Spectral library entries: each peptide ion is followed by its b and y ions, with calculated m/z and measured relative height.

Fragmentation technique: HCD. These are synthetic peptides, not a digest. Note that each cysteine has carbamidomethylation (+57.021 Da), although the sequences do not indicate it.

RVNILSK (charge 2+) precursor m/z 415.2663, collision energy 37
mz 483.30 intens 100 <b4>
mz 370.22 intens 74 <b3>
mz 234.14 intens 37 <y2>
mz 147.11 intens 33 <y1>
mz 596.39 intens 25 <b5>
mz 683.42 intens 10 <b6>
mz 256.18 intens 5 <b2>
mz 347.23 intens 4 <y3>

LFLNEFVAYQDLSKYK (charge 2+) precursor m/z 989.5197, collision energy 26
mz 859.44 intens 100 <y14++>
mz 1115.57 intens 98 <y9>
mz 1214.64 intens 61 <y10>
mz 1044.54 intens 60 <y8>
mz 1361.71 intens 53 <y11>
mz 261.16 intens 44 <b2>
mz 802.90 intens 39 <y13++>
mz 617.33 intens 30 <b5>
mz 638.39 intens 23 <y5>
mz 753.41 intens 22 <y6>
mz 881.47 intens 20 <y7>
mz 932.98 intens 20 <y15++>
mz 1490.75 intens 20 <y12>
mz 310.18 intens 19 <y2>
mz 863.47 intens 15 <b7>
mz 525.30 intens 9 <y4>
mz 764.40 intens 8 <b6>
mz 374.24 intens 8 <b3>
mz 1097.57 intens 7 <b9>
mz 1604.80 intens 7 <y13>
mz 934.50 intens 7 <b8>
mz 745.88 intens 5 <y12++>

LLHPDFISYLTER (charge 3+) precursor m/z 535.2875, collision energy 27
mz 518.29 intens 100 <y4>
mz 768.39 intens 92 <y6>
mz 405.21 intens 88 <y3>
mz 723.38 intens 86 <b6>
mz 681.36 intens 51 <y5>
mz 836.47 intens 26 <b7>
mz 364.23 intens 24 <b3>
mz 923.50 intens 20 <b8>
mz 1086.56 intens 12 <b9>
mz 462.25 intens 10 <b8++>
mz 175.12 intens 9 <y1>
mz 304.16 intens 9 <y2>
mz 341.18 intens 9 <y5++>
mz 259.65 intens 9 <y4++>
mz 576.31 intens 7 <b5>
mz 384.70 intens 5 <y6++>
mz 362.19 intens 3 <b6++>
mz 418.74 intens 3 <b7++>
mz 543.78 intens 2 <b9++>
mz 227.18 intens 1 <b2>
mz 203.11 intens 1 <y3++>
mz 881.47 intens 1 <y7>
mz 288.66 intens 1 <b5++>
mz 689.34 intens 1 <y11++>
mz 620.81 intens 1 <y10++>
mz 650.85 intens 1 <b11++>
mz 1199.65 intens 1 <b10>
mz 1240.62 intens 1 <y10>
mz 441.24 intens 1 <y7++>
mz 1028.54 intens 1 <y8>
mz 1143.57 intens 1 <y9>

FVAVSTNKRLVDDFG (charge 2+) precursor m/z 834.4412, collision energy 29
mz 1251.63 intens 100 <y11>
mz 318.18 intens 95 <b3>
mz 247.14 intens 75 <b2>
mz 711.37 intens 67 <y13++>
mz 723.39 intens 59 <b13++>
mz 1421.74 intens 52 <y13>
mz 1164.60 intens 37 <y10>
mz 675.85 intens 26 <y12++>
mz 760.91 intens 26 <y14++>
mz 665.88 intens 25 <b12++>
mz 1350.70 intens 23 <y12>
mz 626.32 intens 18 <y11++>
mz 1063.55 intens 18 <y9>
mz 796.93 intens 13 <b14++>
mz 821.42 intens 12 <y7>
mz 949.51 intens 11 <y8>
mz 223.11 intens 9 <y2>

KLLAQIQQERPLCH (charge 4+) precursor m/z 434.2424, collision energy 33
mz 156.08 intens 100 <y1>
mz 526.24 intens 20 <y4>
mz 426.31 intens 15 <b4>
mz 554.37 intens 12 <b5>
mz 355.27 intens 10 <b3>
mz 470.23 intens 9 <y7++>
mz 316.11 intens 9 <y2>
mz 534.26 intens 6 <y8++>
mz 406.20 intens 5 <y6++>
mz 341.68 intens 4 <y5++>
mz 590.80 intens 3 <y9++>
mz 811.39 intens 3 <y6>
mz 242.19 intens 3 <b2>
mz 667.45 intens 3 <b6>
mz 939.45 intens 2 <y7>
mz 682.35 intens 2 <y5>
mz 277.69 intens 1 <b5++>
mz 429.19 intens 1 <y3>
mz 263.63 intens 1 <y4++>